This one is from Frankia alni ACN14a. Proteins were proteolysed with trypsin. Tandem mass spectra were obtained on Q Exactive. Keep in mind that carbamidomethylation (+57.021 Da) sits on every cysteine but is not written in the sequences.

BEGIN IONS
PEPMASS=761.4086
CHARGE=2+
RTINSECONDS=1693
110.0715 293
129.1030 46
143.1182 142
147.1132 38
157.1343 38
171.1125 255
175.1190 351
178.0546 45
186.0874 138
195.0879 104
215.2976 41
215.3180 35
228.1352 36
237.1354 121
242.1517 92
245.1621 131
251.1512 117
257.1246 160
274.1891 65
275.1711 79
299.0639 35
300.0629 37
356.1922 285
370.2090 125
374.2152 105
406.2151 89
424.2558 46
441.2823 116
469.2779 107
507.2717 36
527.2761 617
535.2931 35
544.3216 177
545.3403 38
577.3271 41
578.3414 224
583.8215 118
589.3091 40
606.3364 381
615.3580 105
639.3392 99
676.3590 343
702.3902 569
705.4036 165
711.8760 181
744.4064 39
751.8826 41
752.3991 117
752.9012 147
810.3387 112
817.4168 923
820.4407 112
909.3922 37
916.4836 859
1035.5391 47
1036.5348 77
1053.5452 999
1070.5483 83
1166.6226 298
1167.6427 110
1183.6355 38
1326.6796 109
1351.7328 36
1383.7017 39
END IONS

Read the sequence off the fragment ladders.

The precursor appears at m/z 761.4086 with charge 2+; its neutral mass is 1520.803 Da.

y ions: C-terminus first, starting mass water plus a proton (19.018):
y1 175.1190: +156.1012 = R
y3 374.2152: +199.0962 = possibly A + Q (order not shown)
y5 544.3216: +170.1064 = possibly A + V, or G + L/I (order not shown)
y6 615.3580: +71.0364 = A
y7 702.3902: +87.0322 = S
y8 817.4168: +115.0266 = D
y9 916.4836: +99.0668 = V
y10 1053.5452: +137.0616 = H
y11 1166.6226: +113.0774 = L/I
Difference between MH+ and the last y ion: 355.19 = residues left unassigned

The b ions, taken from the N-terminus, build up from a proton (1.007):
b2 171.1125: +170.1052 = possibly A + V, or G + L/I (order not shown)
b3 228.1352: +57.0227 = G
b4 356.1922: +128.0570 = Q
b5 469.2779: +113.0857 = L/I
b6 606.3364: +137.0585 = H
b7 705.4036: +99.0672 = V

The steps fix <gap 170.1052>GQLHVDSA<gap 170.1064><gap 199.0962>R, where a mass stands for residues that they leave open. L = Leu or Ile.

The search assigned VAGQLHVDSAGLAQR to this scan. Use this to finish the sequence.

VA accounts for the 170.1052 gap (calc. 170.106).
GL accounts for the 170.1064 gap (calc. 170.106).
AQ accounts for the 199.0962 gap (calc. 199.096).
Whole peptide: calculated 1520.806 Da, measured 1520.803.

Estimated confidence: 99%
Marked peaks:
* 110.0715 = imm. H
* 143.1182 = a(2)
* 171.1125 = b(2)
* 175.1190 = y(1)
* 186.0874 = GQ internal
* 228.1352 = b(3)
* 237.1354 = HV internal
* 242.1517 = QL internal
* 251.1512 = LH internal
* 257.1246 = AGQ internal
* 356.1922 = b(4)
* 370.2090 = AGQL internal
* 374.2152 = y(3)
* 441.2823 = a(5)
* 469.2779 = b(5)
* 527.2761 = y(10)^2+
* 544.3216 = y(5)
* 578.3414 = a(6)
* 583.8215 = y(11)^2+
* 589.3091 = b(6)-17
* 606.3364 = b(6)
* 615.3580 = y(6)
* 639.3392 = y(12)-17^2+
* 676.3590 = y(13)^2+
* 702.3902 = y(7)
* 705.4036 = b(7)
* 711.8760 = y(14)^2+
* 752.3991 = prec-18^2+
* 752.9012 = prec-17^2+
* 817.4168 = y(8)
* 916.4836 = y(9)
* 1053.5452 = y(10)
* 1166.6226 = y(11)